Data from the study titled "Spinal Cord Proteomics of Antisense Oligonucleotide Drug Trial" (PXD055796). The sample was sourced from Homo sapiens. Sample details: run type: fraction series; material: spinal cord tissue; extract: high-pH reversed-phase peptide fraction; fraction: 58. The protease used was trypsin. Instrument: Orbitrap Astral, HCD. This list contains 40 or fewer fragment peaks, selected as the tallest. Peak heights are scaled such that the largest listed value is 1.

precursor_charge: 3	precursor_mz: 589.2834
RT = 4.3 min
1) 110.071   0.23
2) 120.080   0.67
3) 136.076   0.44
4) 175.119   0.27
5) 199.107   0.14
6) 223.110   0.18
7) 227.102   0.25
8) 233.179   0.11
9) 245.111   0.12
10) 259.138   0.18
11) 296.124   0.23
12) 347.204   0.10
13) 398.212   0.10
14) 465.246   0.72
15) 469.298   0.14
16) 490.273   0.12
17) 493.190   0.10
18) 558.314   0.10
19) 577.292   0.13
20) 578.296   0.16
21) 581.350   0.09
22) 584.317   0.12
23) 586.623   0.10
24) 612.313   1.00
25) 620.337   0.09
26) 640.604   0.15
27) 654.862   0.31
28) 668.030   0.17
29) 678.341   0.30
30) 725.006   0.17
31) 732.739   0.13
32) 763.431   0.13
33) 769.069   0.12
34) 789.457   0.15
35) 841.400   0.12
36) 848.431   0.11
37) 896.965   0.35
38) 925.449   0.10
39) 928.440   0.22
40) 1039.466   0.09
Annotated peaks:
175.119,y1 +R
347.204,y3 +AT
577.292,y5 +TE
678.341,y6 +T
841.400,y7 +Y
928.440,y8 +S
465.246,b1 +[TMTpro]-C[Carbamidomethyl]
612.313,b2 +F
925.449,b5 +PES
259.138,y2-NH3
1039.466,y9-H2O
584.317,a2
199.107,PE-CO internal
227.102,PE internal
120.080,imm. F
136.076,imm. Y
Sequences that fit:
1) [TMTpro]-C[Carbamidomethyl]FPESYTTEATR (0.99)
Modified residues: a TMTpro tag on the N-terminus and carbamidomethylation on C1
Elemental formula: C70[13C]7H117N17[15N]2O26S
Precursor error: -1.7 ppm
Explained intensity: 57%
Bonds covered: 8 of 11
Species: Homo sapiens
Measured neutral mass: 1764.828 Da
Residues the ladder does not order: P3-E4, T8-E9, A10-T11